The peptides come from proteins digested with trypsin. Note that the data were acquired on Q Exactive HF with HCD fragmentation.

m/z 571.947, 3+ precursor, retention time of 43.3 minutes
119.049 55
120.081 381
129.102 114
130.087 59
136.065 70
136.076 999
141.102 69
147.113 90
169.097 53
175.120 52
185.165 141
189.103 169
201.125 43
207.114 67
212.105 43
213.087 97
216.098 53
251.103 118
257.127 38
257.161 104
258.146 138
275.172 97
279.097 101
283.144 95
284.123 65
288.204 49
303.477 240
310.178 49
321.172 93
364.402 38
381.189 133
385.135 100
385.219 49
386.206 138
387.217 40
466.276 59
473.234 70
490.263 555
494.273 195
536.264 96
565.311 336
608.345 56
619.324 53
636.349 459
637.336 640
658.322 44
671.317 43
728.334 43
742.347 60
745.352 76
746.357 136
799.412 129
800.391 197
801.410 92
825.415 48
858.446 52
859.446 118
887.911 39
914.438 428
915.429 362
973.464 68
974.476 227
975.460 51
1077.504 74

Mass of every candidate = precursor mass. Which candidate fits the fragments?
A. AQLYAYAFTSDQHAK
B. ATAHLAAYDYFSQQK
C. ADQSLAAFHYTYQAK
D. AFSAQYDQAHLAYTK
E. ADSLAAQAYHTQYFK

Candidate B.

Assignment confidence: 0.99
Assigned peaks: immonium Y at 136.076, y5+ at 637.336, y4+ at 490.263, b7+ at 636.349, b9+ at 914.438, immonium F at 120.081, y7+ at 915.429, b6+ at 565.311, y6+ at 800.391, b5+ at 494.273, y3-NH3+ at 386.206, y2-NH3+ at 258.146, b4+ at 381.189, b8+ at 799.412, internal YD-CO at 251.103, y1-H2O+ at 129.102, y2-H2O+ at 257.161, internal YD at 279.097, y2+ at 275.172, y1+ at 147.113, b10+ at 1077.504, y4-NH3+ at 473.234, a5+ at 466.276, y1-NH3+ at 130.087, internal SQ at 216.098, y5-H2O+ at 619.324, y3-H2O+ at 385.219, y11-H2O++ at 658.322, internal QQ at 257.127